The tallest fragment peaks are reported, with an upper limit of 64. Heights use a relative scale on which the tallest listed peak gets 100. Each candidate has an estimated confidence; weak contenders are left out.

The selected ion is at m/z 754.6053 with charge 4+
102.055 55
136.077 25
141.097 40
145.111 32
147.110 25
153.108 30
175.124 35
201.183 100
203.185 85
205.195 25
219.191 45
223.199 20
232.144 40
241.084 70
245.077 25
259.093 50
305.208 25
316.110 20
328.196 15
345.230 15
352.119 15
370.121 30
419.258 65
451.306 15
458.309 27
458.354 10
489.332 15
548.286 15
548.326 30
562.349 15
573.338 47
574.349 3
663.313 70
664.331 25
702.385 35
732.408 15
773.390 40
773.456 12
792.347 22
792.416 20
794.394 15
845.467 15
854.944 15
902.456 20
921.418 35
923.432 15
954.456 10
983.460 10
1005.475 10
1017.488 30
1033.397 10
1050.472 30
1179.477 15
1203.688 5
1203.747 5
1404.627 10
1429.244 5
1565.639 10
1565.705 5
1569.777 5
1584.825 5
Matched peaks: y2 +GR = 232.14, y3 +L = 345.23, y4 +L = 458.31, y5 +D = 573.34, y6 +E = 702.39, y8 +EA = 902.46, y9 +D = 1017.49, b1 +[iTRAQ8plex]-N = 419.26, b3 +ED = 663.31, b5 +EE = 921.42, b6 +E = 1050.47, b7 +E = 1179.48, y3-NH3 = 328.20, immonium E = 102.06
Candidate: [iTRAQ8plex]-NEDEEEEEEEK[iTRAQ8plex]DEAEDLLGR - very strong
Modified residues: an iTRAQ 8-plex tag on the N-terminus and an iTRAQ 8-plex tag on K11
Elemental formula: C109[13C]14H195N31[15N]2O54
Calculated monoisotopic mass: 3014.3938 Da
Precursor error: -0.5 ppm
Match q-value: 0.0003
Species: Homo sapiens
Observed mass: 3014.392 Da

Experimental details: In terms of species, the sample is from Homo sapiens. Experimental condition: strain: Calu-3; material: cells. Peptides were produced with trypsin as the protease. Which instrument? TripleTOF 5600.